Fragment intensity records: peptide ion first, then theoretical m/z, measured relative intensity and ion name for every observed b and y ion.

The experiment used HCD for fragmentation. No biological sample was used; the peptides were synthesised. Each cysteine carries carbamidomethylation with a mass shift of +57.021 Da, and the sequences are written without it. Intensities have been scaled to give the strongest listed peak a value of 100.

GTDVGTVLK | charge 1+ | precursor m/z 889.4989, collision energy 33
  [147.113, 48%] [y1]
  [159.076, 15%] [b2]
  [260.197, 74%] [y2]
  [274.103, 85%] [b3]
  [359.265, 62%] [y3]
  [373.172, 52%] [b4]
  [430.193, 25%] [b5]
  [460.313, 48%] [y4]
  [517.334, 95%] [y5]
  [531.241, 100%] [b6]
  [616.403, 100%] [y6]
  [630.309, 48%] [b7]
  [731.430, 16%] [y7]

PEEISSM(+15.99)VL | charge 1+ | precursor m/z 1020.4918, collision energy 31
  [227.103, 30%] [b2]
  [356.145, 100%] [b3]
  [378.206, 5%] [y3]
  [465.238, 5%] [y4]
  [469.229, 43%] [b4]
  [556.261, 15%] [b5]
  [643.293, 6%] [b6]
  [790.329, 16%] [b7]
  [889.397, 10%] [b8]

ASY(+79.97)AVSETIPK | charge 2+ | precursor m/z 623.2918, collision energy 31
  [147.113, 14%] [y1]
  [159.076, 11%] [b2]
  [244.166, 100%] [y2]
  [357.250, 5%] [y3]
  [402.106, 33%] [b3]
  [458.297, 7%] [y4]
  [473.143, 31%] [b4]
  [572.212, 11%] [b5]
  [587.340, 8%] [y5]
  [587.773, 11%] [y10++]
  [659.244, 1%] [b6]
  [674.372, 45%] [y6]
  [773.440, 23%] [y7]
  [844.477, 25%] [y8]
  [1087.507, 19%] [y9]
  [1174.539, 1%] [y10]

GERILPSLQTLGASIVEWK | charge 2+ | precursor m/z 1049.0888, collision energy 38
  [147.113, 34%] [y1]
  [187.071, 4%] [b2]
  [333.192, 100%] [y2]
  [343.172, 15%] [b3]
  [456.257, 9%] [b4]
  [462.235, 23%] [y3]
  [497.788, 12%] [b9++]
  [548.311, 44%] [b10++]
  [552.308, 3%] [y10++]
  [561.303, 22%] [y4]
  [569.341, 64%] [b5]
  [604.854, 10%] [b11++]
  [633.364, 27%] [b12++]
  [668.883, 15%] [b13++]
  [712.399, 3%] [b14++]
  [753.425, 12%] [b7]
  [761.419, 5%] [y6]
  [866.509, 23%] [b8]
  [889.478, 10%] [y8]
  [976.036, 3%] [b18++]
  [994.568, 34%] [b9]
  [1095.616, 22%] [b10]
  [1208.700, 10%] [b11]
  [1265.721, 10%] [b12]
  [1336.758, 9%] [b13]
  [1423.790, 25%] [b14]
  [1528.837, 3%] [y14]
  [1536.874, 15%] [b15]
  [1635.943, 5%] [b16]
  [1764.985, 13%] [b17]

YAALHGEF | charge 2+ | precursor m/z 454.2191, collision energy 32
  [166.086, 30%] [y1]
  [235.108, 42%] [b2]
  [278.648, 2%] [b5++]
  [306.145, 6%] [b3]
  [489.209, 100%] [y4]
  [556.288, 4%] [b5]
  [602.293, 17%] [y5]
  [613.309, 4%] [b6]
  [673.330, 50%] [y6]
  [742.352, 4%] [b7]
  [744.367, 50%] [y7]

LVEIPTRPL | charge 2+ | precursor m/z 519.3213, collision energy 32
  [132.102, 4%] [y1]
  [213.160, 43%] [b2]
  [229.155, 2%] [y2]
  [292.182, 15%] [y5++]
  [342.202, 40%] [b3]
  [455.286, 1%] [b4]
  [486.303, 3%] [y4]
  [583.356, 100%] [y5]
  [696.440, 19%] [y6]
  [825.483, 47%] [y7]
  [924.551, 3%] [y8]

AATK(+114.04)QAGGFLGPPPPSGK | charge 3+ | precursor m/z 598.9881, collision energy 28
  [143.081, 6%] [b2]
  [147.113, 2%] [y1]
  [243.140, 3%] [y5++]
  [244.129, 3%] [b3]
  [291.166, 1%] [y3]
  [291.666, 9%] [y6++]
  [340.192, 85%] [y7++]
  [368.703, 12%] [y8++]
  [388.219, 5%] [y4]
  [425.245, 3%] [y9++]
  [473.741, 4%] [b9++]
  [485.272, 32%] [y5]
  [486.267, 7%] [b4]
  [498.779, 1%] [y10++]
  [530.283, 2%] [b10++]
  [558.793, 3%] [b11++]
  [582.325, 79%] [y6]
  [614.326, 6%] [b5]
  [679.377, 92%] [y7]
  [685.363, 6%] [b6]
  [704.373, 1%] [b14++]
  [736.399, 100%] [y8]
  [742.384, 3%] [b7]
  [776.418, 7%] [y15++]
  [799.406, 11%] [b8]
  [826.941, 7%] [y16++]
  [849.483, 14%] [y9]
  [946.474, 35%] [b9]
  [1059.558, 11%] [b10]
  [1110.594, 1%] [y12]
  [1116.580, 15%] [b11]

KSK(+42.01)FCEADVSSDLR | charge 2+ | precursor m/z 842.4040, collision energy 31
  [175.119, 14%] [y1]
  [288.203, 100%] [y2]
  [386.240, 12%] [b3]
  [533.308, 9%] [b4]
  [554.261, 3%] [b9++]
  [577.294, 14%] [y5]
  [676.362, 33%] [y6]
  [791.389, 16%] [y7]
  [822.381, 3%] [b6]
  [862.427, 29%] [y8]
  [893.419, 4%] [b7]
  [991.469, 26%] [y9]
  [1008.445, 18%] [b8]
  [1151.500, 54%] [y10]
  [1298.568, 46%] [y11]
  [1396.605, 20%] [b12]
  [1468.674, 12%] [y12]
  [1555.706, 24%] [y13]

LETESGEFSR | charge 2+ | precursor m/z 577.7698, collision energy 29
  [175.119, 3%] [y1]
  [243.134, 42%] [b2]
  [262.151, 4%] [y2]
  [344.182, 6%] [b3]
  [409.219, 8%] [y3]
  [456.707, 5%] [y8++]
  [473.224, 2%] [b4]
  [538.262, 4%] [y4]
  [560.256, 3%] [b5]
  [595.283, 19%] [y5]
  [682.315, 50%] [y6]
  [811.358, 25%] [y7]
  [912.406, 100%] [y8]
  [1041.448, 14%] [y9]

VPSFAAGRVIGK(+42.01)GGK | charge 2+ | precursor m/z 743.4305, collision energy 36
  [147.113, 16%] [y1]
  [197.128, 16%] [b2]
  [204.134, 11%] [y2]
  [261.156, 29%] [y3]
  [284.160, 10%] [b3]
  [431.261, 5%] [y4]
  [443.251, 2%] [b9++]
  [488.283, 26%] [y5]
  [502.266, 4%] [b5]
  [601.367, 5%] [y6]
  [601.854, 11%] [y12++]
  [645.370, 21%] [y13++]
  [693.896, 100%] [y14++]
  [700.435, 4%] [y7]
  [786.426, 9%] [b8]
  [913.558, 21%] [y9]
  [984.595, 34%] [y10]
  [998.578, 9%] [b10]
  [1055.632, 46%] [y11]
  [1202.700, 28%] [y12]
  [1225.705, 5%] [b12]
  [1289.732, 52%] [y13]
  [1386.785, 12%] [y14]

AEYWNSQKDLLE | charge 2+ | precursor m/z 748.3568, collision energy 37
  [148.060, 55%] [y1]
  [201.087, 100%] [b2]
  [261.145, 46%] [y2]
  [364.150, 39%] [b3]
  [550.230, 18%] [b4]
  [561.746, 2%] [b9++]
  [617.350, 24%] [y5]
  [664.273, 7%] [b5]
  [745.409, 4%] [y6]
  [751.305, 7%] [b6]
  [832.441, 8%] [y7]
  [879.363, 3%] [b7]
  [946.484, 9%] [y8]
  [1122.485, 50%] [b9]
  [1132.563, 3%] [y9]
  [1235.569, 11%] [b10]
  [1295.627, 1%] [y10]

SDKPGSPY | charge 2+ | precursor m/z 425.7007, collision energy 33
  [182.081, 8%] [y1]
  [203.066, 9%] [b2]
  [279.134, 100%] [y2]
  [331.161, 3%] [b3]
  [335.164, 4%] [b7++]
  [366.166, 4%] [y3]
  [428.214, 2%] [b4]
  [485.235, 6%] [b5]
  [520.240, 10%] [y5]
  [572.267, 37%] [b6]
  [648.335, 17%] [y6]
  [763.362, 5%] [y7]

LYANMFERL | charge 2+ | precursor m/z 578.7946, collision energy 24
  [132.102, 2%] [y1]
  [277.155, 42%] [b2]
  [288.203, 6%] [y2]
  [348.192, 10%] [b3]
  [417.246, 5%] [y3]
  [440.721, 2%] [y7++]
  [462.235, 4%] [b4]
  [513.247, 6%] [b8++]
  [522.253, 5%] [y8++]
  [564.314, 25%] [y4]
  [593.275, 4%] [b5]
  [695.354, 13%] [y5]
  [809.397, 29%] [y6]
  [880.435, 100%] [y7]
  [1043.498, 18%] [y8]